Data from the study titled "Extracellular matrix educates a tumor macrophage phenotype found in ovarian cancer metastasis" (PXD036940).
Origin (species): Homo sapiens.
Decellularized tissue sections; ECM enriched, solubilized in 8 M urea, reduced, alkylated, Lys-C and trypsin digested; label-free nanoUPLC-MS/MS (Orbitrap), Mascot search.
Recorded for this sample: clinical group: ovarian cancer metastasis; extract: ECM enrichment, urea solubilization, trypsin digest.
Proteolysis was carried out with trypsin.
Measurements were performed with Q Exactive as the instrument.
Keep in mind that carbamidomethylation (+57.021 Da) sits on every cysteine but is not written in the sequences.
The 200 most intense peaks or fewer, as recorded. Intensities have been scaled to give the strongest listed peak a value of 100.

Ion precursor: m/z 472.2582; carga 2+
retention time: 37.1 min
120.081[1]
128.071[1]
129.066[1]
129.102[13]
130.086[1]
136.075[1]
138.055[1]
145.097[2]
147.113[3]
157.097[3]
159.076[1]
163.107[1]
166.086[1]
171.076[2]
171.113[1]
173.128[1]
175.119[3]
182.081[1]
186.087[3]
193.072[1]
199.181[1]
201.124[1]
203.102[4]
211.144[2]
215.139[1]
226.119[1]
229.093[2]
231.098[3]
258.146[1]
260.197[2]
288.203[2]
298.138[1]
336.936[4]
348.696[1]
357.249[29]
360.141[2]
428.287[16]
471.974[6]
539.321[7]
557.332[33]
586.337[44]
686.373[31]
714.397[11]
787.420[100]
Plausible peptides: {"GVTEEAPLK": 0.99}
Molecular formula: C41H70N10O15 | Monoisotopic mass: 942.5022 Da | Protein's organism: Homo sapiens | Cleavage: one end was not made by the enzyme | Order not fixed by the main ion series: G1-V2
What each peak is: {"787.420": "y7", "557.332": "y5", "686.373": "y6", "357.249": "y3", "428.287": "y4", "129.102": "a2", "539.321": "y5-H2O", "203.102": "TE-CO internal", "231.098": "TE internal", "147.113": "y1", "157.097": "b2", "360.141": "TEE internal", "260.197": "y2", "211.144": "PL internal", "130.086": "y1-NH3", "298.138": "EAP internal", "173.128": "VT-CO internal", "258.146": "b3", "201.124": "VT internal"}